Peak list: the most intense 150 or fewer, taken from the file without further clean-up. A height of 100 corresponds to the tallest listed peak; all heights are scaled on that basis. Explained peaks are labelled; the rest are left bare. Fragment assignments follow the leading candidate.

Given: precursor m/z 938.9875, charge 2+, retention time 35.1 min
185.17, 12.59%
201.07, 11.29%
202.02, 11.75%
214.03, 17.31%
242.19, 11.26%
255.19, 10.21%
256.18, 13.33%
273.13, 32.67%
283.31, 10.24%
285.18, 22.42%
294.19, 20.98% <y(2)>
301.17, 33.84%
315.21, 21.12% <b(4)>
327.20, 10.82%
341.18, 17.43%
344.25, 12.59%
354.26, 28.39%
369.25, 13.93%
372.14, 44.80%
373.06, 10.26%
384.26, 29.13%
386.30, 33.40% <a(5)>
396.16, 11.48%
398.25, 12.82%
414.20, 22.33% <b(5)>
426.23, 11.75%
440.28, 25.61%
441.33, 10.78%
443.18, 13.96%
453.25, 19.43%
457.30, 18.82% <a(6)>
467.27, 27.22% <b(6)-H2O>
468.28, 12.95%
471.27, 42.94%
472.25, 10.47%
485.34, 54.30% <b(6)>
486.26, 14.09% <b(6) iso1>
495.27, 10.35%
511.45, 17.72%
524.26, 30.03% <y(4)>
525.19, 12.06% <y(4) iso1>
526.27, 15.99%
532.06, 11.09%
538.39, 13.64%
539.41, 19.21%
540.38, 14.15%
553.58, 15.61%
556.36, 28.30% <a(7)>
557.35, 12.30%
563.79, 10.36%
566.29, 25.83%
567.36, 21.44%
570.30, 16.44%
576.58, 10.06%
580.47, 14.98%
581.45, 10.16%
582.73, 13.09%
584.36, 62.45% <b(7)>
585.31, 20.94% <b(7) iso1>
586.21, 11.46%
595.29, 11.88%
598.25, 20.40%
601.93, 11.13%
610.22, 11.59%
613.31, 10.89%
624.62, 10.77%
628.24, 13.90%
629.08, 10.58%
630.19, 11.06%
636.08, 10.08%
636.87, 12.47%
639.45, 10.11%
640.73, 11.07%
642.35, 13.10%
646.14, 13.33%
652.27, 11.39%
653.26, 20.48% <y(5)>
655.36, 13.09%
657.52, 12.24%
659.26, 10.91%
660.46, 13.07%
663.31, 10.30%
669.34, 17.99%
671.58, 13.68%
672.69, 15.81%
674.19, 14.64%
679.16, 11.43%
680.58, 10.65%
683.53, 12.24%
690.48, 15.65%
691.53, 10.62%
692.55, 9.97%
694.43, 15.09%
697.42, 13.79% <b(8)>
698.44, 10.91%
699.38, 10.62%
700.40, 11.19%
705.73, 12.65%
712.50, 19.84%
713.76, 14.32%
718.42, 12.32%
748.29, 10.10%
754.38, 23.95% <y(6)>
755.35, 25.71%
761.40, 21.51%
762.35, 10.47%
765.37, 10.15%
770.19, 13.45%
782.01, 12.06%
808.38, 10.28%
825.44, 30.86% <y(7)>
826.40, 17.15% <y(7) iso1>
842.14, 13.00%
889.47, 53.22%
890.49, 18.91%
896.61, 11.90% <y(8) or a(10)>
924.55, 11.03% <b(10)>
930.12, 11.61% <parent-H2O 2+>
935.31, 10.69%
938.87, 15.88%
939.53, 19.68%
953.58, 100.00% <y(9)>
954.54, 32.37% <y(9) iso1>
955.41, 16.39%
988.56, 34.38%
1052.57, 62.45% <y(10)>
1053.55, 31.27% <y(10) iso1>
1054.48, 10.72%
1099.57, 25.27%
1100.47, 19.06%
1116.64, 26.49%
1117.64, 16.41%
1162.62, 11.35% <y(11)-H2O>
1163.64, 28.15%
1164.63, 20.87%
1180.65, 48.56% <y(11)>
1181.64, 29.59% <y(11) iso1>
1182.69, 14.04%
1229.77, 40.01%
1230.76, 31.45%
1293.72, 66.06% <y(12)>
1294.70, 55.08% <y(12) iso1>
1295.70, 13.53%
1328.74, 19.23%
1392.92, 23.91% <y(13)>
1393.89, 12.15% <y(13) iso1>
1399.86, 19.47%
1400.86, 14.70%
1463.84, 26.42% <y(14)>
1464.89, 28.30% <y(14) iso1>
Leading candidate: LSGGVAVIQVGAATETEM[Oxidation]K (very high, 99%)
PTMs: oxidation on M18
Molecular formula: C79H137N21O29S
Theoretical neutral mass: 1875.9612 Da
Precursor mass error: -0.4 ppm
Share of listed intensity explained: 36%
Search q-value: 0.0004
Protein match: Chaperonin GroEL (groEL, B8I5W0)
Location: 370-388
Species: Ruminiclostridium cellulolyticum
Precursor neutral mass: 1875.960 Da

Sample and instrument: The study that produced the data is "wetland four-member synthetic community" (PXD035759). Experimental condition: organism: Ruminiclostridium cellulolyticum + Desulfovibrio vulgaris + Methanospirillum hungatei + Methanosaeta concilii; strain: H10 + Hildenborough + JF-1 + GP6; material: cells (quad-culture cell pellet); medium: modified VM medium with 10 g/L cellulose. enzyme=trypsin. Mass spectrometer LTQ Orbitrap Elite, fragmentation HCD. Low-resolution MS/MS; allow 0.5 m/z on fragment masses.